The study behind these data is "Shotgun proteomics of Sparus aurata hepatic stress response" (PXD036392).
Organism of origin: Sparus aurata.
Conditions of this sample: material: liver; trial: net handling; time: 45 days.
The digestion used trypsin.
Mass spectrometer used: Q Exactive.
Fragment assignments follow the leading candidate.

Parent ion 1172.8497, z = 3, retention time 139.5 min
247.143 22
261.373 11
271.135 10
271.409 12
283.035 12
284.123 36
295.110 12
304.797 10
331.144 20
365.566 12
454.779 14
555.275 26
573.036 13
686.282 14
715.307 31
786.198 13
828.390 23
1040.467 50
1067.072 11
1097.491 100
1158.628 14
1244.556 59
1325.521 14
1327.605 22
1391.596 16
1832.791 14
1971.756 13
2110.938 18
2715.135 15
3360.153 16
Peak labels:
- 247.14: b2
- 284.12: PAD internal
- 295.11: M[Oxidation]F internal
- 331.14: IC[Carbamidomethyl]G internal
- 555.28: y5
- 715.31: y6
- 828.39: y7
- 1040.47: y9
- 1097.49: y10
- 1244.56: y11
- 1391.60: y12
Match: VFPADLDQTAMHGESSYYIM[Oxidation]FGPDIC[Carbamidomethyl]GYSTK
Posterior probability: 85%
Molecular formula: C156H226N36O51S3; Mass error: -2.5 ppm; Intensity explained: 60%; Cleavages seen: 8 of 30; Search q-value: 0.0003; Observed mass: 3515.527 Da